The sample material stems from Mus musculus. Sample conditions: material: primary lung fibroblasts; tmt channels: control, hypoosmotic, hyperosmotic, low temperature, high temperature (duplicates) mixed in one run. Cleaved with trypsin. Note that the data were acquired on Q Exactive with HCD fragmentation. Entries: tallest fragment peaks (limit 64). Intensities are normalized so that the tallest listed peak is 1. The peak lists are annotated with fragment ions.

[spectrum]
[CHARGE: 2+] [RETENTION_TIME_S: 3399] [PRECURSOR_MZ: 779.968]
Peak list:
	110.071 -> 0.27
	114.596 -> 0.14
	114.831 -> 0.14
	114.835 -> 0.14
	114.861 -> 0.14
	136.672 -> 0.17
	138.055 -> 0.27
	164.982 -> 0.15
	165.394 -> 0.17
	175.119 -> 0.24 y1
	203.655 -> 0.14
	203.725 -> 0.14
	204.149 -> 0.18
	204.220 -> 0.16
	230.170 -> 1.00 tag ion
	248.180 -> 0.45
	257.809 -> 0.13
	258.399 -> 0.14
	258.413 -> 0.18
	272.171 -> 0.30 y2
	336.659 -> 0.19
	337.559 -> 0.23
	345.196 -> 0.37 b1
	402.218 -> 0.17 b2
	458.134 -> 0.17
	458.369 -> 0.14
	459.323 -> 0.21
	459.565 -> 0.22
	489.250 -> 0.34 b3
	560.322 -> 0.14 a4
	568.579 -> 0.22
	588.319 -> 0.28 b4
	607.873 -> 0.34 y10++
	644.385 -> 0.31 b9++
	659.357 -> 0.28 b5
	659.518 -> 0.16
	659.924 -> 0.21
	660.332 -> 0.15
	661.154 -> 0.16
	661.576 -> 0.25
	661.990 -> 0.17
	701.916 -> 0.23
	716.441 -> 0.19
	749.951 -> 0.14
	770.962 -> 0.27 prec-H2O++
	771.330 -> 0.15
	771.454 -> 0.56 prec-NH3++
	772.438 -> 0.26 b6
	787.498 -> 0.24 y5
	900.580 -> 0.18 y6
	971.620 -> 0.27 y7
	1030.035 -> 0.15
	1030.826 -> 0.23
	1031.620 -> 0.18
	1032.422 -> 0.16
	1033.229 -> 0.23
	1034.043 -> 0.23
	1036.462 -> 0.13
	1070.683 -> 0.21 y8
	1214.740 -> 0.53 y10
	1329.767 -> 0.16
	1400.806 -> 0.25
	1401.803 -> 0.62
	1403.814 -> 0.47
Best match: [TMT6plex]-DGSVAIASK[TMT6plex]PR
ID confidence: high
Not ruled out: none found
Modifications: a TMT 6/10/11-plex tag on the N-terminus and a TMT 6/10/11-plex tag on K9; Chemical formula: C62[13C]8H121N17[15N]2O20; Matched intensity: 41%; Cleavages seen: 8 of 10; Taxon: Mus musculus; Observed mass: 1557.921 Da; Residues whose order the peaks leave open: A7-K9